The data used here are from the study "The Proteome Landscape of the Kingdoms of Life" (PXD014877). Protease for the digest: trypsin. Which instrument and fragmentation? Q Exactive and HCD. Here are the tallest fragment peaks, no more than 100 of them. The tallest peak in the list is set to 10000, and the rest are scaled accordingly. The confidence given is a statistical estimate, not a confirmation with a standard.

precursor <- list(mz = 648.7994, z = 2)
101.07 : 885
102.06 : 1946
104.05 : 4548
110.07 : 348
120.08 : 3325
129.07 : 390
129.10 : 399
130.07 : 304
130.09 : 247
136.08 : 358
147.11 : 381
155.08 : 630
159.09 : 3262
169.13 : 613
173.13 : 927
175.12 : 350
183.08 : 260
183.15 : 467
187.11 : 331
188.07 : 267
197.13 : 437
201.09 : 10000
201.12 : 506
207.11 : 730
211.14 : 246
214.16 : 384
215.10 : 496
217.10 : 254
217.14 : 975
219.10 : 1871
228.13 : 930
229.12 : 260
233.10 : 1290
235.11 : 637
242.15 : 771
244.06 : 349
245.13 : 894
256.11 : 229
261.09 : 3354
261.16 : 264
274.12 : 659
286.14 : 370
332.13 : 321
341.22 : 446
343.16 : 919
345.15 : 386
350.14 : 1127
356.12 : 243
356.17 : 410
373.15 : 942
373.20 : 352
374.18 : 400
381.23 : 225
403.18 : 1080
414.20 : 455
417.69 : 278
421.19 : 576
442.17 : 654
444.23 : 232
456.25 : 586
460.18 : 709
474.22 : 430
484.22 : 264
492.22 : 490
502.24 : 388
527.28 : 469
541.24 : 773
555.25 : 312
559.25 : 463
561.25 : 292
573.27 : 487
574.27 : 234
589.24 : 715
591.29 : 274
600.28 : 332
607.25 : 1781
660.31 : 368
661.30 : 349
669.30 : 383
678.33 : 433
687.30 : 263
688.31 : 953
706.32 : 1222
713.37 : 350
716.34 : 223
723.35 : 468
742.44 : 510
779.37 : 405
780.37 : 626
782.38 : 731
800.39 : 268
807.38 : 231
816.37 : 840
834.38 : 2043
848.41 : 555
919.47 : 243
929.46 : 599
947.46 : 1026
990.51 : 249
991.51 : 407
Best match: FSWADVQLMEA
Probability correct: 99%
PTMs: none | Molecular formula: C59H85N13O18S | Calculated monoisotopic mass: 1295.5856 Da | Precursor error: -1.1 ppm | Measured neutral mass: 1295.584 Da | Termini: one end was not made by the enzyme
What each peak is: 101.07 [immonium Q] | 102.06 [immonium E] | 104.05 [immonium M] | 120.08 [immonium F] | 159.09 [immonium W] | 187.11 [internal DV-CO] | 201.09 [y2-H2O] | 207.11 [a2] | 214.16 [internal QL-CO] | 215.10 [internal DV] | 217.10 [b2-H2O] | 217.14 [internal LM-CO] | 219.10 [y2] | 228.13 [internal VQ] | 233.10 [internal ME-CO] | 235.11 [b2] | 242.15 [internal QL] | 245.13 [internal LM] | 256.11 [internal SW-H2O] | 261.09 [internal ME] | 274.12 [internal SW] | 286.14 [internal ADV] | 332.13 [y3-H2O] | 343.16 [internal DVQ] | 345.15 [internal SWA] | 350.14 [y3] | 356.17 [internal LME-H2O] | 374.18 [internal LME] | 403.18 [b3-H2O] | 414.20 [internal ADVQ] | 421.19 [b3] | 456.25 [internal DVQL] | 460.18 [internal SWAD] | 474.22 [b4-H2O] | 492.22 [b4] | 502.24 [internal QLME] | 573.27 [y5-H2O] | 589.24 [b5-H2O] | 591.29 [y5] | 607.25 [b5] | 678.33 [a6] | 688.31 [b6-H2O] | 706.32 [b6] | 816.37 [b7-H2O] | 834.38 [b7] | 919.47 [a8] | 929.46 [b8-H2O] | 947.46 [b8]